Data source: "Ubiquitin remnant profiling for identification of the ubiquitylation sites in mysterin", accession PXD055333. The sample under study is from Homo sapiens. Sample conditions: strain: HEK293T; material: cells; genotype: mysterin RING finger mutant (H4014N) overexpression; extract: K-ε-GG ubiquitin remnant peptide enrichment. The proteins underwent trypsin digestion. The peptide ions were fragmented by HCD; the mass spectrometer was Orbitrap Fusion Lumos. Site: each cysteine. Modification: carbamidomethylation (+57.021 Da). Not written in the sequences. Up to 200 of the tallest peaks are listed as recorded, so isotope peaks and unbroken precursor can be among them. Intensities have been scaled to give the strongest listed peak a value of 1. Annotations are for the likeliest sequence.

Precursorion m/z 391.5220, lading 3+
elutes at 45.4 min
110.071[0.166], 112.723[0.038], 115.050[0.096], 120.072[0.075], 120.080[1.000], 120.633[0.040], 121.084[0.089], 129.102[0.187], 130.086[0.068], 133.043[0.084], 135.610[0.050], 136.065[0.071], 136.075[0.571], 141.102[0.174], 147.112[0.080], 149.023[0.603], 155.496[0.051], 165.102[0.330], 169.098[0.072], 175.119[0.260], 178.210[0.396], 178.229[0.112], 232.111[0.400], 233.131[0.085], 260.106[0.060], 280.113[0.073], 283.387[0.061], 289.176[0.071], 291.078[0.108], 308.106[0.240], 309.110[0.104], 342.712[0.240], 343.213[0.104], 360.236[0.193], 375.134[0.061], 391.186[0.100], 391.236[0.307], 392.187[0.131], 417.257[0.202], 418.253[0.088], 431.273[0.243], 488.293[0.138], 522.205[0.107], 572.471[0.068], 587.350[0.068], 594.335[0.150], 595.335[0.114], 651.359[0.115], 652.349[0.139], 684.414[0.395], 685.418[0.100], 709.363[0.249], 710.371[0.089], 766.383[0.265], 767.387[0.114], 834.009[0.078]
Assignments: 120.080 -> immonium F | 121.084 -> immonium F isotope | 133.043 -> immonium C(cam) | 136.075 -> immonium Y | 175.119 -> y1 | 280.113 -> a2 | 308.106 -> b2 | 309.110 -> b2 isotope | 375.134 -> int(CVD) | 417.257 -> y2 | 488.293 -> y3 | 522.205 -> b4 | 651.359 -> y4 | 766.383 -> y5 | 767.387 -> y5 isotope
Candidate peptides: {"FCVDYAK[GG]R": "confident, 99%"}
Mass error: -0.2 ppm
Share of listed intensity explained: 35%
Taxon: Homo sapiens
Measured neutral mass: 1171.544 Da